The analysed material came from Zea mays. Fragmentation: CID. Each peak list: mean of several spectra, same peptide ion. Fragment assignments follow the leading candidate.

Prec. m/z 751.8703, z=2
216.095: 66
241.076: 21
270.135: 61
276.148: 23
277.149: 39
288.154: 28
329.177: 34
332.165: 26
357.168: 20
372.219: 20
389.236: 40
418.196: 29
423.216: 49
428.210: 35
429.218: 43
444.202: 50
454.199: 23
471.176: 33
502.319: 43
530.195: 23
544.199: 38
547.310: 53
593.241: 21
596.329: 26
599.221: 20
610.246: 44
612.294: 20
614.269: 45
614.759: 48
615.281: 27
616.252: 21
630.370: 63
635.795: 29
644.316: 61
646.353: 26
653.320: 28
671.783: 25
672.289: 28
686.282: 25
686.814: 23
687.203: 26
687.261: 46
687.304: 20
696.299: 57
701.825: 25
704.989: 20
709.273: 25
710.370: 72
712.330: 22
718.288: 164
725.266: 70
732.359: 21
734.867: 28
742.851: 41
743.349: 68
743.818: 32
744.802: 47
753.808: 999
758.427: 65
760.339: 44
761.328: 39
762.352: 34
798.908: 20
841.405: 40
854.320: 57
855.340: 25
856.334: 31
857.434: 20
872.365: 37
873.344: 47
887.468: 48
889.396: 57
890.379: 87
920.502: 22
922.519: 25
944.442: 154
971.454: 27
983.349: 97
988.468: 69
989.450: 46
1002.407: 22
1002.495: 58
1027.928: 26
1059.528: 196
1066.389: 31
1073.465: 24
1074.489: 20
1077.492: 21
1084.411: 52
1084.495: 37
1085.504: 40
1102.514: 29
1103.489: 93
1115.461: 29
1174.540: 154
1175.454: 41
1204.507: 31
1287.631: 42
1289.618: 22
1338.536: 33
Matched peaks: {"1059.528": "y9", "1174.540": "y10", "743.349": "prec-NH3^2", "216.095": "b2", "758.427": "y6", "630.370": "y5", "644.316": "y11^2", "1002.495": "y8", "444.202": "b4", "887.468": "y7", "873.344": "b8", "502.319": "y4", "1287.631": "y11", "742.851": "prec-H2O^2", "389.236": "y3", "329.177": "b3", "635.795": "y11-NH3^2", "855.340": "b8-H2O", "276.148": "y2", "616.252": "b6", "599.221": "b6-NH3"}
Suggested sequence: TNLDGDEQQLLEK
Certainty: almost certain
Calculated mass: 1501.7260 Da